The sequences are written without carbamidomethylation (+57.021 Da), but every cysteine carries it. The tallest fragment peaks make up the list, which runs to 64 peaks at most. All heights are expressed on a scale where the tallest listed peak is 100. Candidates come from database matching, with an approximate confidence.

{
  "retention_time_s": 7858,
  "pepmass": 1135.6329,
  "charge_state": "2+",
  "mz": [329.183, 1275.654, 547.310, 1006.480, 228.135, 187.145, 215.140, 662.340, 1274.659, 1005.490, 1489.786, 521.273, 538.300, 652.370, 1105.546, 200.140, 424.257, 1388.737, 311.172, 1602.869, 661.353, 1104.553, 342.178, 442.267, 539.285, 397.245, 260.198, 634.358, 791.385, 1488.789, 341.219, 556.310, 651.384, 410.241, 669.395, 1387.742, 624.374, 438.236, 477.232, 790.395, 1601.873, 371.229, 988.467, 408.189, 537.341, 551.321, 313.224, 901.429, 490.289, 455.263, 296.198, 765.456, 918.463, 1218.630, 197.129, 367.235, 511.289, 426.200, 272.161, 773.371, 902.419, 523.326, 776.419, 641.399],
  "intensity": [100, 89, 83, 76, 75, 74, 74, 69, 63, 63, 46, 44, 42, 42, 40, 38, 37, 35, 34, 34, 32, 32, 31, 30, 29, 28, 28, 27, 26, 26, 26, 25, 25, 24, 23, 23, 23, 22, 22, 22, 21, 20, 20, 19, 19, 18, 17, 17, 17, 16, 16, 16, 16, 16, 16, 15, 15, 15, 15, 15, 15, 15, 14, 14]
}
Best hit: TLNLGGILTLGLVSQENGTELK
Probability correct: 99%
Modifications: none; Share of listed intensity explained: 71%; Backbone bonds with an ion: 16 of 21; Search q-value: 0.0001; Species: Fusobacterium nucleatum; Neutral mass: 2269.251 Da; Stretches of unproven order: T1-L2, G11-L12, T19-E20, L21-K22
Identified fragments:
a2	187.145
b2-H2O	197.129
int(LN-CO)	200.140
b2	215.140
int(LN)	228.135
y2	260.198
int(TLG)	272.161
b3-H2O	311.172
b3	329.183
int(LNL)	341.219
int(NLGG)	342.178
y3-H2O	371.229
b4-H2O	424.257
b4	442.267
y4	490.289
b6-H2O	538.300
b6-NH3	539.285
y5	547.310
b6	556.310
a7	641.399
b7-H2O	651.384
b7-NH3	652.370
y6	661.353
b7	669.395
b8-NH3	765.456
y7-NH3	773.371
y7	790.395
y8-NH3	901.429
y8	918.463
y9-NH3	988.467
y9	1005.490
y10	1104.553
y12	1274.659
y12 isotope	1275.654
y13	1387.742
y13 isotope	1388.737
y14	1488.789
y14 isotope	1489.786
y15	1601.873
y15 isotope	1602.869

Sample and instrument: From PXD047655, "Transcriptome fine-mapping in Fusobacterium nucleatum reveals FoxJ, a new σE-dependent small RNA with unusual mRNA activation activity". Sample source (organism): Fusobacterium nucleatum subsp. nucleatum ATCC 23726. The sample: strain: ATCC 23726; material: cells; genome: NZ_CP028109.1. Digestion: trypsin. Setup: Orbitrap Fusion, HCD.